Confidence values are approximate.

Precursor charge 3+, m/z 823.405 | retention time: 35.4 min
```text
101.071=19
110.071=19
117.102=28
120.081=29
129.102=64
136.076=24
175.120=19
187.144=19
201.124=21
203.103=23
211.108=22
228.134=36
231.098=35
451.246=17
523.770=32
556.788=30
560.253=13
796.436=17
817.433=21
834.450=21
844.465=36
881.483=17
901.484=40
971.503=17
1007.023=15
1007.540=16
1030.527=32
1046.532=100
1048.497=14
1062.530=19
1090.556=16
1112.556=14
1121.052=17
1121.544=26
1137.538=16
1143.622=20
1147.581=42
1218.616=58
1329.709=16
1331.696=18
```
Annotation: Q immonium = 101.071, F immonium = 120.081, y1-H2O = 129.102, b2-NH3 = 211.108, b2 = 228.134, y9(2+) = 523.770, y7-NH3 = 817.433, y7 = 834.450, y9 = 1046.532, y21(2+) = 1121.052, y21(2+) isotope = 1121.544, y10 = 1147.581, y11 = 1218.616, y12 = 1331.696
Possible peptides:
1. VQGGFVDFDTAIATPDAMTEVRK - good
Monoisotopic mass: 2467.2053 Da
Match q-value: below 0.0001
Protein: Large ribosomal subunit protein uL1 (rplA, B2UQY5)
Protein positions: 105-127
Taxon: Akkermansia muciniphila
Measured neutral mass: 2467.193 Da

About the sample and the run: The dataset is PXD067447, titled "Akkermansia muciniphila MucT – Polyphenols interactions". The sample derives from Akkermansia muciniphila ATCC BAA-835. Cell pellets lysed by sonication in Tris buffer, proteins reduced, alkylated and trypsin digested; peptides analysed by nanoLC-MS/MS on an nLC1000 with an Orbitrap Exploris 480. Experimental condition: strain: MucT (ATCC BAA-835); material: cells; medium: basal medium; treatment: vehicle control; time: 21 h. The protein sample was treated with trypsin for digestion. Mass spectrometer: Orbitrap Exploris 480. Fragmentation method: HCD.